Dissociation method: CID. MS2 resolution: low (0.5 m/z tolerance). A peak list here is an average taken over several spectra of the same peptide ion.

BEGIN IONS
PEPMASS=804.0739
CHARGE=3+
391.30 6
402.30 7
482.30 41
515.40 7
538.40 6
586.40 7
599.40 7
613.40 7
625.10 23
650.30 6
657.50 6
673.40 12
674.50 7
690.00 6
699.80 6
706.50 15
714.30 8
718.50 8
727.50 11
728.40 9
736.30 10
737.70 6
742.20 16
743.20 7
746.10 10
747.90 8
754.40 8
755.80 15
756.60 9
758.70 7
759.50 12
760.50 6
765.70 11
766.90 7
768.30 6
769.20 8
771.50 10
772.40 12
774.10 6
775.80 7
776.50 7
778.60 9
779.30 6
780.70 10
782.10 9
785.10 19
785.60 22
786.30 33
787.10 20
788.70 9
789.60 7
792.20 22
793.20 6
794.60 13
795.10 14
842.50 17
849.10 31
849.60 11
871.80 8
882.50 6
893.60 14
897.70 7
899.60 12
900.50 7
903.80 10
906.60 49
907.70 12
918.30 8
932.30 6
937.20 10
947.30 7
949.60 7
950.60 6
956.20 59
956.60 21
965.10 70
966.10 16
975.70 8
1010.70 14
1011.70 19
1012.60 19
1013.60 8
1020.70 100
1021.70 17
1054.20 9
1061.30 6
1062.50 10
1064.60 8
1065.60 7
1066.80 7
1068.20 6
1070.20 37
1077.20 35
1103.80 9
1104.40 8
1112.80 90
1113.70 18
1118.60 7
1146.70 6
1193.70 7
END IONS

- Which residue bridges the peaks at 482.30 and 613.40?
  Delta = 131.10; match: methionine (M) (residue mass 131.04).

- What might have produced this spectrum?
  SVAIEVDGEVYHVGLDNMPLPR
How sure: 99%

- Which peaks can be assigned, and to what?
  482.30: y4
599.40: b6
613.40: y5
625.10: y11^2
706.50: y12^2
714.30: b7
727.50: y6
771.50: b8
785.10: b15^2
842.50: y7
849.10: y15^2
882.50: b9-H2O
899.60: b17^2
906.60: y16^2
956.20: y17^2
965.10: b18^2
1020.70: y18^2
1070.20: b20^2
1077.20: y19^2
1112.80: y20^2
1118.60: b21^2

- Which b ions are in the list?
  b6, b7, b8, b15, b17, b18, b20 and b21.

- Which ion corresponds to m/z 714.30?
  At m/z 714.30 the ion is b7, which denotes the first 7 residues (SVAIEVD), charge 1+.

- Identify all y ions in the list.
  y4, y5, y6, y7, y11, y12, y15, y16, y17, y18, y19 and y20.

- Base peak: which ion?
  The m/z 1020.70 peak is y18^2, meaning the last 18 residues (EVDGEVYHVGLDNMPLPR), charge 2+.